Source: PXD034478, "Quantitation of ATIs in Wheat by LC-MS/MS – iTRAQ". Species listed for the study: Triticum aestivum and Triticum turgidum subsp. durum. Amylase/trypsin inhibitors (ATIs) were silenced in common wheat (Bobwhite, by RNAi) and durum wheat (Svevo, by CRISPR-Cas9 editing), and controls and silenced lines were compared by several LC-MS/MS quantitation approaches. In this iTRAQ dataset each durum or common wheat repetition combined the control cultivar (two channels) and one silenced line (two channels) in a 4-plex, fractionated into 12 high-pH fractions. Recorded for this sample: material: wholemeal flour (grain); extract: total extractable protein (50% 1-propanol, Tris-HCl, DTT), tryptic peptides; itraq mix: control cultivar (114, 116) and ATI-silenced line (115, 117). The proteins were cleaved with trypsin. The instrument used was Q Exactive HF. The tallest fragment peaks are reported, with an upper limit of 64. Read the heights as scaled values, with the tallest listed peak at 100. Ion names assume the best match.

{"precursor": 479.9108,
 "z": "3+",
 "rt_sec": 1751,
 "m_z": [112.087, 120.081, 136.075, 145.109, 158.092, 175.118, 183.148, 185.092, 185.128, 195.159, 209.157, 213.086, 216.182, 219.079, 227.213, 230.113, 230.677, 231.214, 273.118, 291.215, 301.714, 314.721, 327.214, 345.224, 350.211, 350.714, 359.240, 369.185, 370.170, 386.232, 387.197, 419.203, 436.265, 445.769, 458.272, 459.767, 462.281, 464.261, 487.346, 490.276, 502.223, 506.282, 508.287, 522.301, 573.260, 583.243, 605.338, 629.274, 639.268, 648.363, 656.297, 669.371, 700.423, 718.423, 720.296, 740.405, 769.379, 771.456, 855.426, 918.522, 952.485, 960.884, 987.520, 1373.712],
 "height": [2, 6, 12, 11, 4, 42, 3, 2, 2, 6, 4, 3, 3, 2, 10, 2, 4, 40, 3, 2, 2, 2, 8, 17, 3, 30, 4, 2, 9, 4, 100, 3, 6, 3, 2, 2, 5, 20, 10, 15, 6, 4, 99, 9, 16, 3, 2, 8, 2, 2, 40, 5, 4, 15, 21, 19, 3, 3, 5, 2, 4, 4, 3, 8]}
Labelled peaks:
y3	387.197
b3	508.287
y1	175.118
y6-CH4SO	656.297
y6	720.296
b2	345.224
y5	573.260
b3-H2O	490.276
b5	718.423
immonium Y	136.075
whole tag	145.109
y3-NH3	370.170
b2-H2O	327.214
y4	502.223
y1-NH3	158.092
internal DP	213.086
a1	216.182
y7-CH4SO	769.379
b8-CH4SO	987.520
y2-NH3	273.118
b4	605.338
immonium R-NH3	112.087
internal M(ox)A	219.079
y3-H2O	369.185
internal DP-CO	185.092
Putative peptide: (itraq4)-VTYPIM(ox)ADPDR (prob. 99%)
Elemental formula: C60[13C]3H100N15[15N]O20S
Theoretical neutral mass: 1436.7092 Da
Error: +1.0 ppm
Matched intensity: 63%
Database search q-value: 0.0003
Observed mass: 1436.711 Da
Order not shown by the fragments: V1-T2, P9-D10